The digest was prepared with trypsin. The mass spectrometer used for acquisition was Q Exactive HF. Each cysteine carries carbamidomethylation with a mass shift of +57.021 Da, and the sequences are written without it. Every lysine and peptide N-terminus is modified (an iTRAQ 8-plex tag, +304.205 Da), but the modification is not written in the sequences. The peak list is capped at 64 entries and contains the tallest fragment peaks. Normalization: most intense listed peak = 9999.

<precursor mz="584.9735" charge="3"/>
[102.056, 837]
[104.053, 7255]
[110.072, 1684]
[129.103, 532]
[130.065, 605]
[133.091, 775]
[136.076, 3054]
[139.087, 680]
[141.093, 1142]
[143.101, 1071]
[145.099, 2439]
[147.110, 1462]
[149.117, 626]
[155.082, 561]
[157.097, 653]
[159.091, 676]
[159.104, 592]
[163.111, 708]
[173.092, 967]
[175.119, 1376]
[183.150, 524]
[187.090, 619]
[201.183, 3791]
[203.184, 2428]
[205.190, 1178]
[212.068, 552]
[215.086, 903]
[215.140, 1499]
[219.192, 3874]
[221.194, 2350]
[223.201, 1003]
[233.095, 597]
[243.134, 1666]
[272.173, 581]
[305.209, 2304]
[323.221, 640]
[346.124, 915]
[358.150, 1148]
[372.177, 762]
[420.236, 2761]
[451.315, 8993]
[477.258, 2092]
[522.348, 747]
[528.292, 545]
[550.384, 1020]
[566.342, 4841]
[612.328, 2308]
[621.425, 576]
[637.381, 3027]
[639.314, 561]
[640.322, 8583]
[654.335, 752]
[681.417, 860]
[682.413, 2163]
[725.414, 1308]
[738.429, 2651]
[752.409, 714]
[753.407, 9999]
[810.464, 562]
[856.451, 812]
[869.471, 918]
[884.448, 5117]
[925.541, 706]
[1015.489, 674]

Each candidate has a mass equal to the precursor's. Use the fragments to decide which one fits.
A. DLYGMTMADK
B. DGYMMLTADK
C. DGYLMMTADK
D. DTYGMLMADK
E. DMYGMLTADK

C, sequence DGYLMMTADK. Count of matched b and y ions: 7 for A, 8 for B, 11 for C, 4 for D and 6 for E.

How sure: very high
Ions assigned: 451.315: y1 | 566.342: y2 | 637.381: y3 | 738.429: y4 | 869.471: y5 | 420.236: b1 | 477.258: b2 | 640.322: b3 | 753.407: b4 | 884.448: b5 | 1015.489: b6 | 612.328: a3 | 725.414: a4 | 856.451: a5 | 155.082: int(TA-H2O) | 173.092: int(TA) | 215.086: int(MT-H2O) | 233.095: int(MT) | 104.053: immonium M | 136.076: immonium Y